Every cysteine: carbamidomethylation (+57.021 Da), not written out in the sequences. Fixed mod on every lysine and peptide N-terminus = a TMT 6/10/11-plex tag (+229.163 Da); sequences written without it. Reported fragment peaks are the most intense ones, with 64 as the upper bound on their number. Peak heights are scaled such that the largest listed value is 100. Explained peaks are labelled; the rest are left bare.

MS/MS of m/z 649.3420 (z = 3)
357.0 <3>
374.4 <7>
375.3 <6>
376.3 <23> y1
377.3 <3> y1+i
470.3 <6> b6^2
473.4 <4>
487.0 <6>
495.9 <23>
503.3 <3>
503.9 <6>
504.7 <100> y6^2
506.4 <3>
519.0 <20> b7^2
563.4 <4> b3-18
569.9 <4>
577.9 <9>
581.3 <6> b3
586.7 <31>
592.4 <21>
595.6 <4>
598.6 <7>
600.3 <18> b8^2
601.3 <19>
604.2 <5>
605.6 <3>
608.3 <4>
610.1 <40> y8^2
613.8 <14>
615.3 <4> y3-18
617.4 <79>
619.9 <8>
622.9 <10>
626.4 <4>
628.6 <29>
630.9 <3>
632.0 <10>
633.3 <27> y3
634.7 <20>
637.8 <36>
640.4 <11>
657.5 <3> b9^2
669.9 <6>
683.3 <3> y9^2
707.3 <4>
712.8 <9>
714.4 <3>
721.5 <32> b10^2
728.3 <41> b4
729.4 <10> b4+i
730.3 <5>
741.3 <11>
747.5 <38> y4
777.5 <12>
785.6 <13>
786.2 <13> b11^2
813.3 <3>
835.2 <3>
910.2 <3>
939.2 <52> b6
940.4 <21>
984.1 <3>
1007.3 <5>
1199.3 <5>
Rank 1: TSYFPNPYNQEK
Conf.: very strong, 99%
Lower-ranked matches: none found
Molecular formula: C84[13C]8H134N18[15N]2O26 | Monoisotopic mass: 1944.9987 Da | Share of listed intensity explained: 47% | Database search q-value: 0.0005 | Protein: Secretogranin-2 (SCG2, P13521) | Protein positions: 450-461 | Species: Homo sapiens | Observed mass: 1945.004 Da

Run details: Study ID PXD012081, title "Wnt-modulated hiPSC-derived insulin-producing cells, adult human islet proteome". The sample was sourced from Homo sapiens. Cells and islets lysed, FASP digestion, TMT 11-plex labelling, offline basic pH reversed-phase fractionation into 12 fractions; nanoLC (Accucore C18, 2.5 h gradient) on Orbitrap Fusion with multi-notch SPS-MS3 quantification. Enzyme: trypsin. For these measurements the instrument was Orbitrap Fusion and fragmentation was done by CID. MS2 resolution: low (0.5 m/z tolerance).